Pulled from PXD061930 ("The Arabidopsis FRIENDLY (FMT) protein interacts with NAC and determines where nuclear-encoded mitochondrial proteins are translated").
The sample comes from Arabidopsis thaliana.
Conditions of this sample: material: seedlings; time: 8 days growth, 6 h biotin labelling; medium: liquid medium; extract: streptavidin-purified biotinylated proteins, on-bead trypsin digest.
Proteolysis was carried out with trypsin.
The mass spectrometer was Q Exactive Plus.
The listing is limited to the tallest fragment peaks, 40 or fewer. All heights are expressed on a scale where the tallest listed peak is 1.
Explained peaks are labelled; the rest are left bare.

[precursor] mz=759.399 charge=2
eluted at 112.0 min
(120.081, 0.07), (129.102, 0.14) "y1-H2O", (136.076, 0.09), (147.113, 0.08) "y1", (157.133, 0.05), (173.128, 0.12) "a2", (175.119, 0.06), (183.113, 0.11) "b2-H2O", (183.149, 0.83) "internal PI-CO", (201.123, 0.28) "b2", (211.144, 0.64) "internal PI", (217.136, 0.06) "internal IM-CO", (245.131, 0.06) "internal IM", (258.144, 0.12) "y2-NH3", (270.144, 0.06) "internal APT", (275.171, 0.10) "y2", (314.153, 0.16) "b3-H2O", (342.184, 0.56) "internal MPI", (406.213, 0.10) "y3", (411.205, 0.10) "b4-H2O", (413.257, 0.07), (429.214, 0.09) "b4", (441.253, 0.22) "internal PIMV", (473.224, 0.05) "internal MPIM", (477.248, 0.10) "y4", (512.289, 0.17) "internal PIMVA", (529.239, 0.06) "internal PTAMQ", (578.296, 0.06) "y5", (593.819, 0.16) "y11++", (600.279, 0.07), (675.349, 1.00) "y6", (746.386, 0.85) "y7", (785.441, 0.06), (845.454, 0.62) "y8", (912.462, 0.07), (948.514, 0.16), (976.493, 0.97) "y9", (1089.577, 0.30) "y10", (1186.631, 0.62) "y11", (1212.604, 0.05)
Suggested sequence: ISMPIMVAPTAMQK (near certain, 99%)
PTMs: none | Formula: C66H116N16O18S3 | Monoisotopic mass: 1516.7816 Da | Matched intensity: 92% | Backbone bonds with an ion: 12 of 13 | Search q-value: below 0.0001